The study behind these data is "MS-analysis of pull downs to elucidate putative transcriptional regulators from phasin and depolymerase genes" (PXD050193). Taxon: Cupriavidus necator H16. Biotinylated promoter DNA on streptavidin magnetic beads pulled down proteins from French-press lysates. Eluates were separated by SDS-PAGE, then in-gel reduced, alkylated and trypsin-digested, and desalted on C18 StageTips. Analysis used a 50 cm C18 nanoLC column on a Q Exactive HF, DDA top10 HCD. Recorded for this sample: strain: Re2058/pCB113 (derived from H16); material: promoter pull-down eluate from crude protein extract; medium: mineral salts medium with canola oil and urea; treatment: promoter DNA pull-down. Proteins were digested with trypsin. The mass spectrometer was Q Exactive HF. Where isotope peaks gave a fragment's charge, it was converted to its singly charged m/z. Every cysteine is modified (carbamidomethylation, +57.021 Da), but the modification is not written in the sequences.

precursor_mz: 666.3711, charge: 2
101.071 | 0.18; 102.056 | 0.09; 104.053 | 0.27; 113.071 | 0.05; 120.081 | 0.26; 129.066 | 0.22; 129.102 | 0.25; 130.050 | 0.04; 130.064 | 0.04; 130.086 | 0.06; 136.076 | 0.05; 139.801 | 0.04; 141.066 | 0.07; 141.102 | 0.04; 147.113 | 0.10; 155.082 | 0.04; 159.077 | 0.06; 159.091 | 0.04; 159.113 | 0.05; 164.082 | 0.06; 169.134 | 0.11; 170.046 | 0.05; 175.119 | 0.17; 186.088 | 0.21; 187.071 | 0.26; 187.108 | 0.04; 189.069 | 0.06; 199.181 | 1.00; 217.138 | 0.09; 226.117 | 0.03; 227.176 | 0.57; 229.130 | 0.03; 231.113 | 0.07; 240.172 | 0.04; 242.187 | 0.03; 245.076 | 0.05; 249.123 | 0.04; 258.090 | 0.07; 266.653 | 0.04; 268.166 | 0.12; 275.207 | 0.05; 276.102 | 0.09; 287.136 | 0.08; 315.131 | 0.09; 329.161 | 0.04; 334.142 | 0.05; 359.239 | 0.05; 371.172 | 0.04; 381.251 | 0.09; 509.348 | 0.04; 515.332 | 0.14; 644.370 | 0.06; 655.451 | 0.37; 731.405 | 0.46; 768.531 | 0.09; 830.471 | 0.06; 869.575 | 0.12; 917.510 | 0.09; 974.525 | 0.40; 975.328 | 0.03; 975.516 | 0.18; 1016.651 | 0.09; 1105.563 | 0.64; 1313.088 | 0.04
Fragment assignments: {"175.119": "y_1+", "359.239": "y_3+", "515.332": "y_5+", "644.370": "y_6+", "731.405": "y_7+", "830.471": "y_8+", "917.510": "y_9+", "974.525": "y_10+", "1105.563": "y_11+", "227.176": "b_2+", "229.130": "y_2-NH3+", "199.181": "a_2+", "159.077": "int. EG-CO", "159.113": "int. SV-CO", "187.071": "int. EG", "187.108": "int. SV", "189.069": "int. MG", "258.090": "int. MGS-H2O", "276.102": "int. MGS", "102.056": "imm E", "104.053": "imm M"}
Peptide call: LLMGSVSEGVIAR (very high)
Calculated mass: 1330.7279 Da; Error: -0.2 ppm; Explained intensity: 55%; Protein match: Universal stress protein (PHG228, Q7WXA8); Protein positions: 125-137; Protein's organism: Cupriavidus necator; Measured neutral mass: 1330.728 Da; Residues the ladder does not order: G9-V10, I11-A12